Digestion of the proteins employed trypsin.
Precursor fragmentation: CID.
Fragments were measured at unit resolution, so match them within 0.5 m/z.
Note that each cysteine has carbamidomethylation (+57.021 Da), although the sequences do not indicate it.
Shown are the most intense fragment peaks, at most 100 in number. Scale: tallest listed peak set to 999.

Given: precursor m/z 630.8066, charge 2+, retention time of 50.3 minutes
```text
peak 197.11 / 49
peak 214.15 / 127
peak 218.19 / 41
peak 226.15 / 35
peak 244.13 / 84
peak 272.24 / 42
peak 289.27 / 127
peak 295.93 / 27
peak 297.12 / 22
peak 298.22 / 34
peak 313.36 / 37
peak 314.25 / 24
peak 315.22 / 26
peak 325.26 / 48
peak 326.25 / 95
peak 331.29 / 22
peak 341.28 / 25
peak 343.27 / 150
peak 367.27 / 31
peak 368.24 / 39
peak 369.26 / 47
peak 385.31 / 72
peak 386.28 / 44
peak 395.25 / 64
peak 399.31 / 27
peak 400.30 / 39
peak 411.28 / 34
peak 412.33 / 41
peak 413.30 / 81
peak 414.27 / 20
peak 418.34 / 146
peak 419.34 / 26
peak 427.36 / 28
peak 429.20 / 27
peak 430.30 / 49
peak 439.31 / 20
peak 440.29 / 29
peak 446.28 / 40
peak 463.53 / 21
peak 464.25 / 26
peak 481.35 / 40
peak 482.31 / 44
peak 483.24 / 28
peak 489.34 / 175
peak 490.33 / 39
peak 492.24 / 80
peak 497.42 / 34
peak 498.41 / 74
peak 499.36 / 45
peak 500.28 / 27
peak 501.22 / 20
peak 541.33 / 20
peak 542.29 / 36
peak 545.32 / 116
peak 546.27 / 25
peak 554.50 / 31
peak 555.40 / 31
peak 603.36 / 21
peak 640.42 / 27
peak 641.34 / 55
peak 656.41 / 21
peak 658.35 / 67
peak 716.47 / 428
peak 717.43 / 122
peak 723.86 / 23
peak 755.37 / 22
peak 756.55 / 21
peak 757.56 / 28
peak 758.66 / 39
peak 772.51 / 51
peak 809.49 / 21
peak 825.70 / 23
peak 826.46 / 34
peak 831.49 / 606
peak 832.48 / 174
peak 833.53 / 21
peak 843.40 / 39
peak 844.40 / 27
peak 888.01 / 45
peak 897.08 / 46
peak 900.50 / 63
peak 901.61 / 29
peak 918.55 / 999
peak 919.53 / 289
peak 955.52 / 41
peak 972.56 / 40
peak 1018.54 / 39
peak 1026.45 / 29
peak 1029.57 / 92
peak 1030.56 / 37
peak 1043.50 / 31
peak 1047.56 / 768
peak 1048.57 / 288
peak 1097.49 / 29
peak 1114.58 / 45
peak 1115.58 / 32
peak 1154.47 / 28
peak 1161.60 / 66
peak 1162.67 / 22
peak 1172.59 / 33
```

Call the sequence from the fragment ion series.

The precursor at m/z 630.8066, charge 2+, has a neutral mass of 1259.599 Da.

y ions read from the C-terminal end; the starting point is water plus a proton (19.018):
y2 218.19: +199.17 = maybe A + K/Q; order not shown
y3 289.27: +71.08 = A
y4 418.34: +129.07 = E
y5 489.34: +71.00 = A
y6 603.36: +114.02 = N
y7 716.47: +113.11 = L/I
y8 831.49: +115.02 = D
y9 918.55: +87.06 = S
y10 1047.56: +129.01 = E
y11 1161.60: +114.04 = N
Difference between MH+ and the last y ion: 99.01 = V

Series: b; read from: N-terminus; start: a proton (1.007):
b2 214.15: +213.14 = maybe G + R, or N + V; order not shown
b3 343.27: +129.12 = E
b4 430.30: +87.03 = S
b5 545.32: +115.02 = D
b6 658.35: +113.03 = L/I
b7 772.51: +114.16 = N
b8 843.40: +70.89 = A
b9 972.56: +129.16 = E
b10 1043.50: +70.94 = A
b11 1114.58: +71.08 = A
From the end of the b ladder to the whole peptide (MH+, less water): 128.02 = K/Q

Spectrum assigned to VNESDINAEAAK (calc. 1259.599 Da). Note that the steps do not separate L from I or K from Q.

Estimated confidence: 99%
Peaks accounted for:
* 218.19 = y2
* 289.27 = y3
* 418.34 = y4
* 489.34 = y5
* 603.36 = y6
* 716.47 = y7
* 831.49 = y8
* 918.55 = y9
* 1047.56 = y10
* 1161.60 = y11
* 214.15 = b2
* 343.27 = b3
* 430.30 = b4
* 545.32 = b5
* 658.35 = b6
* 772.51 = b7
* 843.40 = b8
* 972.56 = b9
* 1043.50 = b10
* 1114.58 = b11
* 272.24 = y3-NH3
* 400.30 = y4-H2O
* 900.50 = y9-H2O
* 1029.57 = y10-H2O
* 197.11 = b2-NH3
* 325.26 = b3-H2O
* 326.25 = b3-NH3
* 412.33 = b4-H2O
* 413.30 = b4-NH3
* 640.42 = b6-H2O
* 641.34 = b6-NH3
* 755.37 = b7-NH3
* 826.46 = b8-NH3
* 955.52 = b9-NH3
* 315.22 = a3
* 414.27 = b4-NH3 M+1
* 419.34 = y4 M+1
* 490.33 = y5 M+1
* 546.27 = b5 M+1
* 717.43 = y7 M+1
* 832.48 = y8 M+1
* 901.61 = y9-H2O M+1
* 919.53 = y9 M+1
* 1048.57 = y10 M+1
* 1115.58 = b11 M+1
* 1162.67 = y11 M+1